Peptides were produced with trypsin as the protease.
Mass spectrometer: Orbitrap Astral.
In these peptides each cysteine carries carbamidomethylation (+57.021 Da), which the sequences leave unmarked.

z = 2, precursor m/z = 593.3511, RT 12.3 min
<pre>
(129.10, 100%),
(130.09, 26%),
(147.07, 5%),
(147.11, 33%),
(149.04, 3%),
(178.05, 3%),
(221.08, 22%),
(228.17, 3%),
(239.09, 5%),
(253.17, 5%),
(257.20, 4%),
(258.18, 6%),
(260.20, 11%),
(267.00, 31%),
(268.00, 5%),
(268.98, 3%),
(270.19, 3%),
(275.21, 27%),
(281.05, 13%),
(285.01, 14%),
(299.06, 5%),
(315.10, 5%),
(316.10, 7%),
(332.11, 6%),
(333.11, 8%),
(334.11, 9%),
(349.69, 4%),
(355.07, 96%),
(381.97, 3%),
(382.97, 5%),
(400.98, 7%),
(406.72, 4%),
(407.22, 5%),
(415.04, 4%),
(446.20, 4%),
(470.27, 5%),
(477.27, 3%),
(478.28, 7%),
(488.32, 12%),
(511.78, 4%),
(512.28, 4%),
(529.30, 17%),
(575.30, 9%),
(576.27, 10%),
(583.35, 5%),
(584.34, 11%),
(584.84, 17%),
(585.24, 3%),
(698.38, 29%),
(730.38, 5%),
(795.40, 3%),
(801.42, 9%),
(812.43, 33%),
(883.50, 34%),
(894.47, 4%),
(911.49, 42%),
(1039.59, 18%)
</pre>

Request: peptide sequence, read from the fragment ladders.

The neutral mass is 1184.688 Da for the 2+ precursor at m/z 593.3511.

y series, C-terminal residue first, counted from water plus a proton (19.018):
y1 147.11: +128.09 = K
y2 275.21: +128.10 = K
y4 488.32: +213.11 = a gap (could be G + R, or N + V, in either order)
End of the y ladder to MH+: 697.37 = an open gap

Here is the b series, read from the N-terminus and starting from a proton (1.007):
b2 270.19: +269.18 = a gap (could be L/I + R, in either order)
b4 470.27: +200.08 = a gap (could be A + E, in either order)
b5 583.35: +113.08 = L/I
b6 698.38: +115.03 = D
b7 812.43: +114.05 = N
b8 911.49: +99.06 = V
b9 1039.59: +128.10 = K
From the last b ion to the whole peptide (MH+ - H2O): 128.09 = K

Partial sequence: [269.18 Da][200.08 Da]LDNVKK. L = Leu or Ile.

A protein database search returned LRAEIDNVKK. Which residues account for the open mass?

The gap of 269.18 is LR, calculated 269.185.
The gap of 200.08 is AE, calculated 200.080.
Peptide mass: 1184.688 Da (calculated).

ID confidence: 99%
Fragment annotation: 147.11 = y1 +K, 275.21 = y2 +K, 488.32 = y4 +NV, 270.19 = b2 +LR, 470.27 = b4 +AE, 583.35 = b5 +I, 698.38 = b6 +D, 349.69 = b6++, 812.43 = b7 +N, 406.72 = b7++, 911.49 = b8 +V, 1039.59 = b9 +K, 129.10 = y1-H2O, 130.09 = y1-NH3, 257.20 = y2-H2O, 258.18 = y2-NH3, 253.17 = b2-NH3, 795.40 = b7-NH3, 894.47 = b8-NH3, 511.78 = b9-NH3++, 883.50 = a8, 584.34 = p-H2O++, 584.84 = p-NH3++, 512.28 = b9-NH3++ isotope